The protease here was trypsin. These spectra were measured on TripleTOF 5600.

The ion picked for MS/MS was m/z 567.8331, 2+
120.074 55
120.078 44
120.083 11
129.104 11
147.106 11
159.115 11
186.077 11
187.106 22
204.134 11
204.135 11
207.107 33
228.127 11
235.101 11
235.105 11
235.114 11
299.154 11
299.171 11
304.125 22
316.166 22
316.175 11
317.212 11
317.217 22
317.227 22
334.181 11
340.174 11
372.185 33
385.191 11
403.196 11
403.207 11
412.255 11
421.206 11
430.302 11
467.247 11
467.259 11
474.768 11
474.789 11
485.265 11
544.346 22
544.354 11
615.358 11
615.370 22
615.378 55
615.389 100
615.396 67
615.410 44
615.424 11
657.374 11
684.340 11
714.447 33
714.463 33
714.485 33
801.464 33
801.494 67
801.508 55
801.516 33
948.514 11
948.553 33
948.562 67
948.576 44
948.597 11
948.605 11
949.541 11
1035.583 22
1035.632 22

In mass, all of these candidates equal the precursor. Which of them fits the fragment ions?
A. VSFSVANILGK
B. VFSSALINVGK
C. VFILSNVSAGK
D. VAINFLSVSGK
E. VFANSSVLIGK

The answer is VSFSVANILGK, option A. Match counts for b and y ions: 12 for A, 6 for B, 2 for C, 2 for D and 4 for E.

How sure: 0.99
Peak assignments: y8 (801.494) | y6 (615.378) | internal SVAN (372.185) | y7 (714.447) | y9 (948.553) | b2 (187.106) | b3-H2O (316.166) | y3 (317.217) | y5 (544.346) | y10 (1035.583) | imm(F) (120.083) | y1-H2O (129.104) | a2 (159.115) | y2 (204.134) | internal ANI (299.171) | b3 (334.181) | b4-H2O (403.196) | internal ANIL (412.255) | b4 (421.206) | y4 (430.302)